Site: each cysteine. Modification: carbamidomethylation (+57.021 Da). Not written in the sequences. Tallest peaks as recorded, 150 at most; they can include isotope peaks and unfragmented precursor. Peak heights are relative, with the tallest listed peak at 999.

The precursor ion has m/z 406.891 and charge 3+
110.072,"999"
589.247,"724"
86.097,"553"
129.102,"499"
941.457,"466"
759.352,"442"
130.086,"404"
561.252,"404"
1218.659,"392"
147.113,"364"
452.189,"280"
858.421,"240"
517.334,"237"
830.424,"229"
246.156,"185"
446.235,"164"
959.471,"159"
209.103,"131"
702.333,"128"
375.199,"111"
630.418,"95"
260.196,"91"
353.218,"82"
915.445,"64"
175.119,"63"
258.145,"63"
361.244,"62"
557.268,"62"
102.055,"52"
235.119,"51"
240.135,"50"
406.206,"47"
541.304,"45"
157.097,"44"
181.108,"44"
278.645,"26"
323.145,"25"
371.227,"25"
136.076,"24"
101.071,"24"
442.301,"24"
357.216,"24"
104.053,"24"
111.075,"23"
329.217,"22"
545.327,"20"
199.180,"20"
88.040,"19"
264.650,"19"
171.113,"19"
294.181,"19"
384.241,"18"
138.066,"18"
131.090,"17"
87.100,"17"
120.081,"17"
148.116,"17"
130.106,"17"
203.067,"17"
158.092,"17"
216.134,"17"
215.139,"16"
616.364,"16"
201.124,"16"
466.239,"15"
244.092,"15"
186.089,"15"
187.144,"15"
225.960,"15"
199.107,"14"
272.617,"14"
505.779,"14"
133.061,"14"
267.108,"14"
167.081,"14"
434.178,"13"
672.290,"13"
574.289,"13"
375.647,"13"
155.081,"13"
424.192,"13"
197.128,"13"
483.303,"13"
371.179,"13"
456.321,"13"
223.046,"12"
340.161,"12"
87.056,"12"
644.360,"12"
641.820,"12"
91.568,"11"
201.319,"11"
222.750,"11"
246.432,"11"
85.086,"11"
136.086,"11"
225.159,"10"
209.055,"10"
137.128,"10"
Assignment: HANEHLGVTLK
How sure: very high
Modified residues: none; Calculated monoisotopic mass: 1217.6517 Da; Intensity explained: 84%; Cleavages seen: 10 of 10; Observed mass: 1217.651 Da; Order taken from the database: none
Matched peaks: 86.097 = Imm-L/I, 87.056 = Imm-N, 87.100 = Imm-L/I M+1, 102.055 = Imm-E, 110.072 = Imm-H, 111.075 = Imm-H M+1, 129.102 = y1-18, 130.086 = y1-17, 130.106 = y1-18 M+1, 131.090 = y1-17 M+1, 147.113 = y1, 148.116 = y1 M+1, 157.097 = int GV, 158.092 = int AN-28, 171.113 = int LG, 181.108 = a2, 186.089 = int AN, 187.144 = int TL-28, 197.128 = int TL-18, 201.124 = int VT, 209.103 = b2, 215.139 = int TL, 240.135 = int GVT-18, 244.092 = int NE, 258.145 = int GVT, 260.196 = y2, 267.108 = int EH, 323.145 = b3, 361.244 = y3, 371.179 = b7-18^2, 371.227 = int LGVT, 384.241 = y7^2, 424.192 = a4, 434.178 = b4-18, 442.301 = y4-18, 452.189 = b4, 517.334 = y5, 541.304 = y10^2, 561.252 = a5, 589.247 = b5, 630.418 = y6, 702.333 = b6, 759.352 = b7, 830.424 = a8, 858.421 = b8, 941.457 = b9-18, 959.471 = b9, 1218.659 = p

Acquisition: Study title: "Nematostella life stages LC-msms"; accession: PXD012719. Organism of origin: Nematostella vectensis. The proteins were cleaved with trypsin. Data acquired on Q Exactive. Peaks come from MaxQuant's processed lists, in which most multiply charged fragments are given as 1+.